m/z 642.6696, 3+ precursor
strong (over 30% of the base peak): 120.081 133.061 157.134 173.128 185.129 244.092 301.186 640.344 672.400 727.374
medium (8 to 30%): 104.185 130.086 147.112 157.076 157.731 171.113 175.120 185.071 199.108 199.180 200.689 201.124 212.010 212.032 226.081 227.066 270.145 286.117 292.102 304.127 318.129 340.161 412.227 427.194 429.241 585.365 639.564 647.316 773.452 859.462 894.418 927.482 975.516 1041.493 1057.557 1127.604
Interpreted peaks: 147.112: y1 | 301.186: y3 | 429.241: y4 | 640.344: y6 | 727.374: y7 | 927.482: y9 | 1127.604: y11 | 185.129: b2 | 130.086: y1-NH3 | 412.227: y4-NH3 | 157.134: a2 | 340.161: int. PNQ | 427.194: int. SPNQ
Putative IDs: {"AIENGQSVSLSISPNQPGK": 0.90}
PTMs: none
Formula: C81H136N24O30
Share of listed intensity explained: 41%
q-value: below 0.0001
Species: Bacillus subtilis
Measured neutral mass: 1924.987 Da
Stretches of unproven order: A1-I2, E3-V8, S9-L10, S11-I12, P14-N15, P17-G18

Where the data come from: Sample origin: Bacillus subtilis subsp. subtilis str. 168. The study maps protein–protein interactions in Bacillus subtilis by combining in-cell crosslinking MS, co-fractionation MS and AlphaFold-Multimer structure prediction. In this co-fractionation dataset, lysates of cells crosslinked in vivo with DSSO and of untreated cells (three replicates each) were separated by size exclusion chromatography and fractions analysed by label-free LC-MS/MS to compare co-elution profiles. Digestion enzyme: trypsin. Mass spectrometer used: Q Exactive.